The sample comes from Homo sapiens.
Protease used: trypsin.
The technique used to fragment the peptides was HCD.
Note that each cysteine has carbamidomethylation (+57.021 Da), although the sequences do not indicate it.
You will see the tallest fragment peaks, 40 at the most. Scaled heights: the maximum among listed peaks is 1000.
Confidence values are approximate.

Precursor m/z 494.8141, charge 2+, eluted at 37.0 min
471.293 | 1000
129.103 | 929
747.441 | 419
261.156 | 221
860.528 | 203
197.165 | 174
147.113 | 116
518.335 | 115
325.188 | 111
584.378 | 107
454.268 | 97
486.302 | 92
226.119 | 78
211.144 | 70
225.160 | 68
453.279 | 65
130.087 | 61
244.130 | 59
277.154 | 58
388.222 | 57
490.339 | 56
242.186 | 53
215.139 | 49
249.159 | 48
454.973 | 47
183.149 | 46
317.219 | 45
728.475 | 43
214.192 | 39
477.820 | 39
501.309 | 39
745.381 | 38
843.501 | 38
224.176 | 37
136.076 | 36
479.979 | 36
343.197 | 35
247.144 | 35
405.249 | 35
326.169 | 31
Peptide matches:
1. KIYIPLNK 99%
PTMs: none; Formula: C48H81N11O11; Calculated mass: 987.6117 Da; Backbone bonds with an ion: 6 of 7; Taxon: Homo sapiens; Order not fixed by the main ion series: P5-L6
Annotated peaks:
471.293 | 1000 "y4+"
129.103 | 929 "y1-H2O+"
747.441 | 419 "y6+"
261.156 | 221 "y2+"
860.528 | 203 "y7+"
197.165 | 174 "?"
147.113 | 116 "y1+"
518.335 | 115 "b4+"
325.188 | 111 "PLN internal"
584.378 | 107 "y5+"
454.268 | 97 "y4-NH3+"
486.302 | 92 "precursor-NH3++"
226.119 | 78 "?"
211.144 | 70 "IP internal"
225.160 | 68 "b2-NH3+"
453.279 | 65 "y4-H2O+"
130.087 | 61 "y1-NH3+"
244.130 | 59 "y2-NH3+"
277.154 | 58 "IY internal"
388.222 | 57 "b3-NH3+"
490.339 | 56 "a4+"
242.186 | 53 "b2+"
215.139 | 49 "?"
249.159 | 48 "IY-CO internal"
454.973 | 47 "?"
183.149 | 46 "IP-CO internal"
317.219 | 45 "?"
728.475 | 43 "b6+"
214.192 | 39 "a2+"
477.820 | 39 "?"
501.309 | 39 "b4-NH3+"
745.381 | 38 "?"
843.501 | 38 "y7-NH3+"
224.176 | 37 "b2-H2O+"
136.076 | 36 "imm(Y)"
479.979 | 36 "?"
343.197 | 35 "?"
247.144 | 35 "?"
405.249 | 35 "b3+"
326.169 | 31 "?"